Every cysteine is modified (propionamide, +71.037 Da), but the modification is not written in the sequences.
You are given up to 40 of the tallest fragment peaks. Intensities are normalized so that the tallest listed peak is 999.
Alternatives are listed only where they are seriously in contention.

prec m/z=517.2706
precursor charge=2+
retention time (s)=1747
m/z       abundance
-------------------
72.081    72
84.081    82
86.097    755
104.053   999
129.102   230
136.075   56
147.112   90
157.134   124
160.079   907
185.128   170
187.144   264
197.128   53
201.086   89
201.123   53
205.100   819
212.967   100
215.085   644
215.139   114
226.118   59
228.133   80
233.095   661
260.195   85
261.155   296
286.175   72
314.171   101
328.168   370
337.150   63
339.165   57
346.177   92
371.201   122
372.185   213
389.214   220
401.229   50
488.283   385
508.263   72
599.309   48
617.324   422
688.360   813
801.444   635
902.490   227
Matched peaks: y1 = 147.112 | y2 = 261.155 | y3 = 389.214 | y4 = 488.283 | y5 = 617.324 | y6 = 688.360 | y7 = 801.444 | y7^2+ = 401.229 | y8 = 902.490 | b2 = 233.095 | b3 = 346.177 | y1-18 = 129.102 | y3-18 = 371.201 | y3-17 = 372.185 | y5-18 = 599.309 | b2-18 = 215.085 | b3-18 = 328.168 | a2 = 205.100 | precursor-18^2+ = 508.263 | int. LA-28 = 157.134 | int. LA = 185.128 | int. TL-28 = 187.144 | int. TL-18 = 197.128 | int. AE = 201.086 | int. TL = 215.139 | int. VQ = 228.133 | int. TLA = 286.175 | int. LAE = 314.171 | immonium V = 72.081 | immonium K-17 = 84.081 | immonium L/I = 86.097 | immonium M = 104.053
Proposed peptide: MTLAEVQNK (confidence 0.99)
Modified residues: none | Chemical formula: C43H76N12O15S | Precursor error: -0.7 ppm | Intensity explained: 87% | Backbone bonds with an ion: 8 of 8 | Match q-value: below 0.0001 | Source protein: Neprilysin (MME, E1BPL8) | Location: 303-311 | Protein's organism: Bos taurus | Measured neutral mass: 1032.527 Da

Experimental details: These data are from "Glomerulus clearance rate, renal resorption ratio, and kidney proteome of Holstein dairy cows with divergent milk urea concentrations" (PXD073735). Organism of origin: Bos taurus. Conditions of this sample: strain: German Holstein; material: kidney cortex and medulla; medium: total mixed ration, 15% crude protein. For digestion, trypsin was used. Data were collected on Q Exactive HF.